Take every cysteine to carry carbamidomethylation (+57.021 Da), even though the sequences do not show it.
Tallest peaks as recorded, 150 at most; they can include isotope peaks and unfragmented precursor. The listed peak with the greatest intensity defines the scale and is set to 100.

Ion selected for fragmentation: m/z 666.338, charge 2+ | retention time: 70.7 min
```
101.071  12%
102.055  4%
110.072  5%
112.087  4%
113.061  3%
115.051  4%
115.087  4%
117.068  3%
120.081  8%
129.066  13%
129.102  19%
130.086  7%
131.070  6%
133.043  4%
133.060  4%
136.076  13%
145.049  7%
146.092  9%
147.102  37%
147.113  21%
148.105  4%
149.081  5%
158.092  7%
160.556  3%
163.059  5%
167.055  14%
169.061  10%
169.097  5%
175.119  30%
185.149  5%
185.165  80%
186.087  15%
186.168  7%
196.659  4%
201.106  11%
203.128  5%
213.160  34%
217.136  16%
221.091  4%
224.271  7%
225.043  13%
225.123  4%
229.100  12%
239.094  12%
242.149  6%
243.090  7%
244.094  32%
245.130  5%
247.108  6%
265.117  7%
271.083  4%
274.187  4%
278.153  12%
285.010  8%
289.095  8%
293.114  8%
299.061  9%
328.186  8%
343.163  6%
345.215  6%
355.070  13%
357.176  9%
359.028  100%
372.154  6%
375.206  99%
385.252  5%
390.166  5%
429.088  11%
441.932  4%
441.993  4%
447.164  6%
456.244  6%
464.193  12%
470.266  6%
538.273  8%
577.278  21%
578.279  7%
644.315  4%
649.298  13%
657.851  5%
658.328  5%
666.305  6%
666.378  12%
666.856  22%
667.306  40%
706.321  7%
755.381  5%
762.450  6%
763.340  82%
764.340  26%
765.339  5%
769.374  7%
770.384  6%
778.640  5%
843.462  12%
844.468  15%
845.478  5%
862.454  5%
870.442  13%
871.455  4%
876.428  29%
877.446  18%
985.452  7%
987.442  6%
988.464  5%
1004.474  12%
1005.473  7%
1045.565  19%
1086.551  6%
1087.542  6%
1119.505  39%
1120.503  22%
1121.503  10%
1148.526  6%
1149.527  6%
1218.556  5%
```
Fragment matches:
* 763.340 = y6
* 185.165 = a2
* 1119.505 = y9
* 213.160 = b2
* 175.119 = y1
* 876.428 = y7
* 764.340 = y6 isotope
* 1120.503 = y9 isotope
* 577.278 = y4
* 1004.474 = y8
* 101.071 = immonium Q
* 464.193 = y3
* 1121.503 = y9 2nd isotope
* 357.176 = internal DQL
* 328.186 = b3
* 158.092 = y1-NH3
* 186.168 = a2 isotope
* 1005.473 = y8 isotope
* 706.321 = y5
* 578.279 = y4 isotope
* 456.244 = b4
* 447.164 = y3-NH3
* 987.442 = y8-NH3
* 343.163 = internal VDQ
* 1218.556 = y10
* 765.339 = y6 2nd isotope
* 755.381 = b7
* 133.043 = immonium C(cam)
* 102.055 = immonium E
* 112.087 = immonium R-NH3
Matches:
1) LVDQLGEICER 99%
Mods: only the fixed ones; Theoretical neutral mass: 1330.6551 Da; Matched intensity: 35%; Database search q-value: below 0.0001; Source protein: 1,3-beta-glucan synthase (CHLRE_13g574900v5, A0A2K3CZX6); Location: 2467-2477; Measured neutral mass: 1330.661 Da

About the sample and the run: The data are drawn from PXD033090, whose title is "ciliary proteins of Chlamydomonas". In terms of species, the sample is from Chlamydomonas reinhardtii. The proteins underwent trypsin digestion. Tandem mass spectra were obtained on Q Exactive HF by means of HCD fragmentation.